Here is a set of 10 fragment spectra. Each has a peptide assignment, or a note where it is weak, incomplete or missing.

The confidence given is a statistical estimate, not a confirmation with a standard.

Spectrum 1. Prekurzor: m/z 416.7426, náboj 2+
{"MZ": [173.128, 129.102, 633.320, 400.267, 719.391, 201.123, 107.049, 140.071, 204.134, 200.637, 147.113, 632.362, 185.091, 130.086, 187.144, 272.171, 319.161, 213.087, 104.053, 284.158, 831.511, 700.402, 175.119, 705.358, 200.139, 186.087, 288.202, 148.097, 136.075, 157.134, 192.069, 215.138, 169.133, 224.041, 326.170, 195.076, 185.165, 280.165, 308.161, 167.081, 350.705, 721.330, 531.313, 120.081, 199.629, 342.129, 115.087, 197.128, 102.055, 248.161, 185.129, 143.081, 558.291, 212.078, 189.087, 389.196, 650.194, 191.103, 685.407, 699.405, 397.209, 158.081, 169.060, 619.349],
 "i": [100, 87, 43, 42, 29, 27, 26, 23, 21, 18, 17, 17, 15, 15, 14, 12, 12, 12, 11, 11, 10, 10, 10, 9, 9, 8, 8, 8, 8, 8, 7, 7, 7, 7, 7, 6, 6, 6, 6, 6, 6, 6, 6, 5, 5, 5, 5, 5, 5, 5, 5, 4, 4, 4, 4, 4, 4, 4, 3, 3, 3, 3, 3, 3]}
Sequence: ISTIVN[Deamidated]GK (99%)
Theoretical neutral mass: 831.4702 Da; Protein match: tRNA hydroxylation protein P1 (trhP1, O32034); Order not shown by the fragments: I4-V5
Fragment annotation:
| m/z | ion |
|---|---|
| 173.128 | a2 |
| 129.102 | y1-H2O |
| 719.391 | y7 |
| 201.123 | b2 |
| 204.134 | y2 |
| 147.113 | y1 |
| 632.362 | y6 |
| 130.086 | y1-NH3 |
| 319.161 | y3 |
| 284.158 | b3-H2O |
| 531.313 | y5 |

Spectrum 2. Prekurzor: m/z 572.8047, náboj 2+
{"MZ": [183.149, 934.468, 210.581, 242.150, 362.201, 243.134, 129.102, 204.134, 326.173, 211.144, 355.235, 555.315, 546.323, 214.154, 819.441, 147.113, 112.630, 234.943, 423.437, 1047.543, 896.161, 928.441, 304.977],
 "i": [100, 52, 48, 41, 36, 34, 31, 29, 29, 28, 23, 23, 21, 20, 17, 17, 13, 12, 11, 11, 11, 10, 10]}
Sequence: PLDC[+71.0371]VAIGTGK (90%)
Protein match: Cell shape-determining protein MreB (mreB, Q01465)
Fragment annotation:
| m/z | ion |
|---|---|
| 183.149 | a2 |
| 934.468 | y9 |
| 242.150 | internal AIG |
| 362.201 | y4 |
| 129.102 | y1-H2O |
| 204.134 | y2 |
| 326.173 | b3 |
| 211.144 | b2 |
| 546.323 | y6 |
| 819.441 | y8 |
| 147.113 | y1 |
| 1047.543 | y10 |

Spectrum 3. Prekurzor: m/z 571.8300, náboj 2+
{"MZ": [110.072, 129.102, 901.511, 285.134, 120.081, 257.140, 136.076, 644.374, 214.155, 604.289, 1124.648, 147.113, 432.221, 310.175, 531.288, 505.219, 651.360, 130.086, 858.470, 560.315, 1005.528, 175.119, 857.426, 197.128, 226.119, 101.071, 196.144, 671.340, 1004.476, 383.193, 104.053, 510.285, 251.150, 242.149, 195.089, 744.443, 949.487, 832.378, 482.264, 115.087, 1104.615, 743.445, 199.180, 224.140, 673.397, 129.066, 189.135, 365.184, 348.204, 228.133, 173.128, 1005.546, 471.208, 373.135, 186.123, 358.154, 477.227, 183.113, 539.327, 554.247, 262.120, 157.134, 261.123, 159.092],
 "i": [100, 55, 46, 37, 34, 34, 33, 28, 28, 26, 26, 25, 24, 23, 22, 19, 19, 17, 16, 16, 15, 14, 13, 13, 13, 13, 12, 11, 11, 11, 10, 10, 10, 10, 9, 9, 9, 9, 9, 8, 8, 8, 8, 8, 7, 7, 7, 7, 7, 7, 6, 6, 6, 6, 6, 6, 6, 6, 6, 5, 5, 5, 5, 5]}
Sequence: unassigned

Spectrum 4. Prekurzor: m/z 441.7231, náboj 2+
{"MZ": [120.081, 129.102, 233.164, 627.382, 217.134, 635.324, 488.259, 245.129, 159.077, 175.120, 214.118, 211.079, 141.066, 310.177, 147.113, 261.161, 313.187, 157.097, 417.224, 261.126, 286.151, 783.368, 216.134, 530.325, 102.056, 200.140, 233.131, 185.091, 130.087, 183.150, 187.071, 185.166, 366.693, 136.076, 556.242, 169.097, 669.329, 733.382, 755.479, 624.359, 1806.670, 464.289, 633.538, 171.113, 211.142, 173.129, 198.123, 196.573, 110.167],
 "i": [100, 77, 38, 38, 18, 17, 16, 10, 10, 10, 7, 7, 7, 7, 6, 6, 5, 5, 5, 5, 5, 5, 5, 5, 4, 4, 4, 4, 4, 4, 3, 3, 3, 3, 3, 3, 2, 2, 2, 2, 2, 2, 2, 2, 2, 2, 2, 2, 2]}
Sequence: VNIMN[Deamidated]YK (80%); another sequence or form (20%)
Fragment annotation:
| m/z | ion |
|---|---|
| 129.102 | y1-H2O |
| 214.118 | b2 |
| 310.177 | y2 |
| 147.113 | y1 |
| 783.368 | y6 |
| 130.087 | y1-NH3 |
| 136.076 | imm. Y |
| 556.242 | y4 |
| 669.329 | y5 |

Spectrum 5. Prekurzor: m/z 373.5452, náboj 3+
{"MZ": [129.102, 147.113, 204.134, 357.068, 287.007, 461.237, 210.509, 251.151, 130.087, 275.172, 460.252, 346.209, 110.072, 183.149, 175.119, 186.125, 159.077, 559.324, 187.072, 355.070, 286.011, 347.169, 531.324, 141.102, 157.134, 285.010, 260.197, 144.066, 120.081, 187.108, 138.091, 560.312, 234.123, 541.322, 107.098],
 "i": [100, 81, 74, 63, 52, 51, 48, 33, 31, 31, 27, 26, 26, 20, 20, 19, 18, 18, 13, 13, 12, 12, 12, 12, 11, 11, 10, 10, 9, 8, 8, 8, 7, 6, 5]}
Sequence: KW[Dioxidation]LVVDAAGK (90%)
Theoretical neutral mass: 1117.6132 Da; Protein match: Large ribosomal subunit protein uL13 (rplM, P70974); Order not shown by the fragments: K1-W2
Fragment annotation:
| m/z | ion |
|---|---|
| 129.102 | y1-H2O |
| 147.113 | y1 |
| 204.134 | y2 |
| 461.237 | y5 |
| 130.087 | y1-NH3 |
| 275.172 | y3 |
| 460.252 | b3 |
| 346.209 | y4 |
| 186.125 | y2-H2O |
| 159.077 | internal DA-CO |
| 559.324 | b4 |
| 187.072 | internal DA |
| 347.169 | b2 |
| 187.108 | y2-NH3 |
| 138.091 | y3++ |
| 560.312 | y6 |
| 541.322 | b4-H2O |

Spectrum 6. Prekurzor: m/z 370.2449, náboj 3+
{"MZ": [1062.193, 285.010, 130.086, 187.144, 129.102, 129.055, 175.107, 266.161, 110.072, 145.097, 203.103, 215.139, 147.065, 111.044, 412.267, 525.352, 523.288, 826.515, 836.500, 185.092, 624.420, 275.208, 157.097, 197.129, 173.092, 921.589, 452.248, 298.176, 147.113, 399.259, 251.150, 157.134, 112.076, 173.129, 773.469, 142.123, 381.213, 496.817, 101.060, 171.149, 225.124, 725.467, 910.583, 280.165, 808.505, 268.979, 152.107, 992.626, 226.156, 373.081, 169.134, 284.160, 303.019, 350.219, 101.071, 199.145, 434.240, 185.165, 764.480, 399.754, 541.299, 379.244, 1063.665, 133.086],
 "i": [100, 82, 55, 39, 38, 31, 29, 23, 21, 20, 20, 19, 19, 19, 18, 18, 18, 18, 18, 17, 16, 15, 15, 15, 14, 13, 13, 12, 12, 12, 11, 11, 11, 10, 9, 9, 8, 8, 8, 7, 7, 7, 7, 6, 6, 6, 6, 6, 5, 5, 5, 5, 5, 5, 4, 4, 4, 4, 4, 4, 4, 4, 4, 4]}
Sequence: none found

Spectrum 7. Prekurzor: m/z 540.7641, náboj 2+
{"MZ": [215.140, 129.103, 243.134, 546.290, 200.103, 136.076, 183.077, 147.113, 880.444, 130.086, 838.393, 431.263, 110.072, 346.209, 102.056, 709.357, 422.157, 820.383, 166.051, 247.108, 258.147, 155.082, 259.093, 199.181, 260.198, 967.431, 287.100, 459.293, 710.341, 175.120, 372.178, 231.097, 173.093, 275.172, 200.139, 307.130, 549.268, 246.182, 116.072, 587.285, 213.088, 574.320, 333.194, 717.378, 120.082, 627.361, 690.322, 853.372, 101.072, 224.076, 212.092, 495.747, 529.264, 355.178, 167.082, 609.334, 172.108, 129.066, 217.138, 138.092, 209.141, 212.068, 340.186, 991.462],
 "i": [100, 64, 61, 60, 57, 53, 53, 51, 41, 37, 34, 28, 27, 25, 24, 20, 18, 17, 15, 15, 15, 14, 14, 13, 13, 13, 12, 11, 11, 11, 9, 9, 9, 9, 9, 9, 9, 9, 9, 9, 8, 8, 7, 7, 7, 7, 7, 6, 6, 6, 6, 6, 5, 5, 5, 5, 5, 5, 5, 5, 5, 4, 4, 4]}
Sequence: LEEYN[Deamidated]GNLK (98%)
Theoretical neutral mass: 1079.5135 Da; Protein match: ATP-dependent protease subunit ClpQ (clpQ, P39070); Order not shown by the fragments: G6-N7
Fragment annotation:
| m/z | ion |
|---|---|
| 215.140 | a2 |
| 129.103 | y1-H2O |
| 243.134 | b2 |
| 546.290 | y5 |
| 136.076 | imm. Y |
| 147.113 | y1 |
| 130.086 | y1-NH3 |
| 838.393 | y7 |
| 431.263 | y4 |
| 102.056 | imm. E |
| 709.357 | y6 |
| 422.157 | internal EEY |
| 820.383 | y7-H2O |
| 259.093 | internal EE |
| 260.198 | y2 |
| 967.431 | y8 |
| 287.100 | internal N[Deamidated]GN |
| 372.178 | b3 |
| 231.097 | internal EE-CO |
| 529.264 | y5-NH3 |
| 355.178 | y6++ |

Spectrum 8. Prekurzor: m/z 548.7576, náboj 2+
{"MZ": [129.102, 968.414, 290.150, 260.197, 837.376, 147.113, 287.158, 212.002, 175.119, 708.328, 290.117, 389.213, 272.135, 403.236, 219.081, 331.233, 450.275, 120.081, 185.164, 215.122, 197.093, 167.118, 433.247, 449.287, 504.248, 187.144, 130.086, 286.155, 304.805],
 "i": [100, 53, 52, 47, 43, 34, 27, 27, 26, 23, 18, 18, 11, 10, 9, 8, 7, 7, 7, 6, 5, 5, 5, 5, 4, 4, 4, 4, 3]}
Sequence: KMEGFDE[Methyl]AR (85%); another sequence or form (15%)
Theoretical neutral mass: 1095.5019 Da; Protein match: Ribosomal silencing factor RsfS (rsfS, P54457); Order not shown by the fragments: G4-F5, E7-A8
Fragment annotation:
| m/z | ion |
|---|---|
| 968.414 | y8 |
| 837.376 | y7 |
| 175.119 | y1 |
| 708.328 | y6 |
| 389.213 | y3 |
| 120.081 | imm. F |
| 504.248 | y4 |

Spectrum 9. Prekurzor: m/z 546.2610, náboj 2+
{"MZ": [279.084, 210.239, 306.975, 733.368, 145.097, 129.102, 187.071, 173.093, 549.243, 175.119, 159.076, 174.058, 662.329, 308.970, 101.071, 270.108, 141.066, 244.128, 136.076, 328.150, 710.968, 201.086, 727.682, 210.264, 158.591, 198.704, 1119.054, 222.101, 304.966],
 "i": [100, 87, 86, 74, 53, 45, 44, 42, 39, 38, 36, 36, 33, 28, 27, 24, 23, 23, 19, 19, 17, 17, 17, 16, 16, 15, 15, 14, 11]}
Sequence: none found

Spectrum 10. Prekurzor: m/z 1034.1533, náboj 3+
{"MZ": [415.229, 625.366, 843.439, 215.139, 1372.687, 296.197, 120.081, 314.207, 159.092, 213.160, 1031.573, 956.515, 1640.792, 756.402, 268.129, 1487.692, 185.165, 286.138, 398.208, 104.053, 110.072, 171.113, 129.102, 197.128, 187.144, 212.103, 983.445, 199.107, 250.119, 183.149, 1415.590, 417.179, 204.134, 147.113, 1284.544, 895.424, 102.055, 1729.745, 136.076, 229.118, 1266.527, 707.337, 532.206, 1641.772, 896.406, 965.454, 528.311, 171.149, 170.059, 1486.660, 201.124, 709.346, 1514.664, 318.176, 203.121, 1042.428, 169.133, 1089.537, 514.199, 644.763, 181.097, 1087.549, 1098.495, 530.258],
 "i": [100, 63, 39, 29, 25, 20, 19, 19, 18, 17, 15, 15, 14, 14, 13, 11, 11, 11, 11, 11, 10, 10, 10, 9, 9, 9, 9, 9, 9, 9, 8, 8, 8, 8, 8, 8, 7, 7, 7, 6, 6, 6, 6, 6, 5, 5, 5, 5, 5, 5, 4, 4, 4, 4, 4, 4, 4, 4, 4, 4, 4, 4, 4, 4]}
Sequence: EIGGNVHFEN[Deamidated]GEMVVDPTSMISMPLPNGK (98%)
Theoretical neutral mass: 3099.4351 Da; Protein match: UDP-N-acetylglucosamine 1-carboxyvinyltransferase 2 (murAB, P19670); Order not shown by the fragments: E1-H7, F8-E9, G11-E12, V15-D16, P17-S19
Fragment annotation:
| m/z | ion |
|---|---|
| 415.229 | y4 |
| 625.366 | y6 |
| 843.439 | y8 |
| 215.139 | a2 |
| 1372.687 | y13 |
| 120.081 | imm. F |
| 956.515 | y9 |
| 756.402 | y7 |
| 268.129 | internal PTS-H2O |
| 286.138 | internal PTS |
| 398.208 | y4-NH3 |
| 104.053 | imm. M |
| 110.072 | imm. H |
| 171.113 | internal IG |
| 129.102 | y1-H2O |
| 212.103 | internal PN |
| 983.445 | b9 |
| 199.107 | internal PT |
| 1415.590 | b13 |
| 417.179 | internal GEMV |
| 204.134 | y2 |
| 147.113 | y1 |
| 1284.544 | b12 |
| 102.055 | a1 |
| 1266.527 | b12-H2O |
| 707.337 | b7 |
| 965.454 | b9-H2O |
| 528.311 | y5 |
| 1486.660 | a14 |
| 201.124 | internal IS |
| 1514.664 | b14 |
| 318.176 | y3 |
| 181.097 | internal PT-H2O |
| 1087.549 | y10 |
| 1098.495 | b10 |

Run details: The sample is from Bacillus subtilis subsp. subtilis str. 168. The proteins underwent trypsin digestion. The instrument was Q Exactive.